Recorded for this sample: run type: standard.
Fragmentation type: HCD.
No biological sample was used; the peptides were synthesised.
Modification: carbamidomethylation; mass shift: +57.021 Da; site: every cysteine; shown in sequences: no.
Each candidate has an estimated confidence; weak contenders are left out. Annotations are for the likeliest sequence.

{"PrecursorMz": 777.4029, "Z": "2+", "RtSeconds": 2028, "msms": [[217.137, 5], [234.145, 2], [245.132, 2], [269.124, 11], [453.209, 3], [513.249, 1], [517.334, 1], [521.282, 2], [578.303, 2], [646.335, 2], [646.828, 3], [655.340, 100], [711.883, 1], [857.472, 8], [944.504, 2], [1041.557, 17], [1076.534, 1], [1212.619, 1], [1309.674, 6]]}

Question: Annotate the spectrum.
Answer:
- y14^2+, 655.340
- y11, 1041.557
- PGN internal, 269.124
- y9, 857.472
- y14, 1309.674
- a2, 217.137
- y14-NH3^2+, 646.828
- PGNPS internal, 453.209
- y12^2+, 578.303
- b2, 245.132
- y14-H2O^2+, 646.335
- y2, 234.145
- y11^2+, 521.282
- y10, 944.504
- y13, 1212.619
- b5, 513.249
- y15^2+, 711.883
- y5, 517.334

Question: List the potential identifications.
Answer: MIPGNPSPGADLAVSK (confidence 0.99)

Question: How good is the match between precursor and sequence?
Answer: Theoretical m/z 777.4032; mass error -0.4 ppm.